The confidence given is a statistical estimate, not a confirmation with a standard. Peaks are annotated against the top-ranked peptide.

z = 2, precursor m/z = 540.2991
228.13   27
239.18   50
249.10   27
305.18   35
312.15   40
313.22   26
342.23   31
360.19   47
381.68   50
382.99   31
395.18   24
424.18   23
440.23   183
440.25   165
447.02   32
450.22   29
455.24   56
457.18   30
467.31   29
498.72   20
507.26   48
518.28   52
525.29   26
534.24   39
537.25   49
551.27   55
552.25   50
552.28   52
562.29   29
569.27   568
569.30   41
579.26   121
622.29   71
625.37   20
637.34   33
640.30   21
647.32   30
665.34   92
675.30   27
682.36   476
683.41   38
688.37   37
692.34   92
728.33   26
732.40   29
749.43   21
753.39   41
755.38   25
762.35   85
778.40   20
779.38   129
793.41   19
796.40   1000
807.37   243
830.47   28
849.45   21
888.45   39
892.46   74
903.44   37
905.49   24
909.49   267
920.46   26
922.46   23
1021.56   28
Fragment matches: 440.23 (y3); 569.27 (y4); 682.36 (y5); 796.40 (y6); 909.49 (y7); 905.49 (b8); 551.27 (y4-H2O); 552.25 (y4-NH3); 665.34 (y5-NH3); 778.40 (y6-H2O); 779.38 (y6-NH3); 892.46 (y7-NH3); 888.45 (b8-NH3); 228.13 (int LN)
Best candidate: GLLNLEHQR
Confidence: 99%
PTMs: none | Formula: C46H78N16O14 | Bond coverage: 6 of 8 | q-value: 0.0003 | Protein: Neutral alpha-glucosidase AB (GANAB, F1N6Y1) | Protein positions: 174-182 | Precursor neutral mass: 1078.584 Da | Order not fixed by the main ion series: G1-L2, H7-Q8

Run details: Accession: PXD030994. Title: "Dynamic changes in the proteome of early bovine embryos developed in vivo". The sample comes from Bos taurus. Protein cleavage by trypsin. Instrument = timsTOF Pro.